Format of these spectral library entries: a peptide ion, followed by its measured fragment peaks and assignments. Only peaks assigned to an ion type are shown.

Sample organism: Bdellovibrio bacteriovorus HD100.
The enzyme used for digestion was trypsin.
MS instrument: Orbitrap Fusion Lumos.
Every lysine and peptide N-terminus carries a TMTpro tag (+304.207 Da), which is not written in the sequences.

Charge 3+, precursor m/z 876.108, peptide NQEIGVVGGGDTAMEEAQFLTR
1. 846.463 : 999 b5
2. 945.531 : 672 b6
3. 676.358 : 596 b3
4. 1124.538 : 543 y9
5. 1582.714 : 496 y15
6. 993.498 : 410 y8
7. 1044.599 : 356 b7
8. 789.442 : 310 b4
9. 864.456 : 309 y7
10. 1195.574 : 302 y10
11. 735.413 : 268 y6
12. 1296.622 : 227 y11
13. 536.318 : 175 y4
14. 1525.691 : 170 y14
15. 547.315 : 162 b2
16. 917.536 : 129 a6
17. 276.166 : 129 y2
18. 1681.784 : 123 y16
19. 664.377 : 116 y5
20. 389.250 : 97 y3
21. 1101.624 : 88 b8
22. 1411.648 : 87 y12
23. 419.257 : 79 b1
24. 1564.701 : 77 y15-H2O
25. 1468.670 : 77 y13
26. 287.098 : 72 int(GGGD)
27. 175.119 : 65 y1
28. 372.222 : 60 y3-NH3
29. 648.361 : 52 a3
30. 1158.645 : 51 b9
31. 761.445 : 51 a4
32. 975.485 : 36 y8-H2O
33. 305.214 : 34 cleaved tag
34. 647.346 : 33 y5-NH3
35. 261.090 : 32 int(ME)
36. 927.522 : 29 b6-H2O
37. 1330.694 : 26 b11
38. 274.103 : 25 int(GDT)
39. 1177.566 : 23 y10-H2O
40. 659.332 : 23 b3-NH3
41. 217.082 : 22 int(DT)
42. 256.093 : 21 int(GDT-H2O)
43. 1278.612 : 21 y11-H2O
44. 1016.603 : 20 a7
45. 828.455 : 19 b5-H2O
46. 1215.670 : 18 b10
47. 259.140 : 18 y2-NH3
48. 1106.526 : 17 y9-H2O
49. 928.505 : 17 b6-NH3
50. 1663.766 : 15 y16-H2O
51. 1026.589 : 14 b7-H2O
52. 1393.638 : 14 y12-H2O
53. 771.430 : 13 b4-H2O
54. 1450.669 : 12 y13-H2O
55. 1837.885 : 12 y18
Match confidence: 99%

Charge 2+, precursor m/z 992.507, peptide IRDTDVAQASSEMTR
1. 983.993 : 999 p-NH3^2+
2. 905.500 : 406 b5
3. 1079.511 : 394 y10
4. 983.499 : 348 p-H2O^2+
5. 1295.585 : 117 y12
6. 789.406 : 103 b12^2+
7. 175.118 : 96 y1
8. 407.206 : 96 y3
9. 689.423 : 85 b3
10. 1577.813 : 79 b12
11. 1410.615 : 66 y13
12. 854.922 : 55 b13^2+
13. 888.474 : 45 b5-NH3
14. 1809.889 : 41 b14
15. 780.402 : 41 b12-H2O^2+
16. 574.397 : 33 b2
17. 1549.805 : 31 a12
18. 1708.842 : 31 b13
19. 1203.658 : 31 b8
20. 637.851 : 31 b9^2+
21. 418.298 : 30 b1
22. 781.350 : 30 y7
23. 1361.731 : 29 b10
24. 259.139 : 28 y2-NH3
25. 710.310 : 28 y6
26. 602.333 : 28 b8^2+
27. 724.882 : 26 b11^2+
28. 715.882 : 25 b11-H2O^2+
29. 1194.535 : 23 y11
30. 1075.602 : 22 b7
31. 390.179 : 22 y3-NH3
32. 1004.566 : 22 b6
33. 1274.699 : 22 b9
34. 681.368 : 20 b10^2+
35. 1246.704 : 20 a9
36. 623.279 : 20 y5
37. 390.303 : 18 a1
38. 276.165 : 18 y2
39. 536.249 : 18 y4
40. 1448.757 : 18 b11
41. 1175.672 : 18 a8
42. 1392.599 : 17 y13-H2O
43. 672.399 : 17 b3-NH3
44. 1393.585 : 17 y13-NH3
45. 1277.581 : 16 y12-H2O
46. 896.440 : 15 b14-H2O^2+
47. 1177.510 : 13 y11-NH3
48. 783.863 : 13 y14^2+
49. 1420.762 : 13 a11
50. 693.286 : 12 y6-NH3
51. 629.337 : 11 b9-NH3^2+
52. 233.095 : 10 int(MT)
53. 1680.852 : 10 a13
54. 1186.636 : 10 b8-NH3
55. 1791.863 : 10 b14-H2O
Match confidence: 99%

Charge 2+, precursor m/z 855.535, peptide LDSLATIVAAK
1. 451.319 : 999 y1
2. 692.463 : 742 y4
3. 593.395 : 677 y3
4. 533.323 : 629 b2
5. 804.475 : 598 b5
6. 1117.682 : 558 b8
7. 418.299 : 527 b1
8. 905.526 : 517 b6
9. 733.441 : 483 b4
10. 522.356 : 468 y2
11. 305.215 : 456 cleaved tag
12. 1188.708 : 414 b9
13. 1018.611 : 412 b7
14. 977.629 : 360 y7
15. 906.595 : 360 y6
16. 620.356 : 338 b3
17. 1000.606 : 325 b7-H2O
18. 846.524 : 319 p-H2O^2+
19. 805.550 : 267 y5
20. 705.446 : 233 a4
21. 390.303 : 189 a1
22. 1177.745 : 187 y9
Match confidence: 99%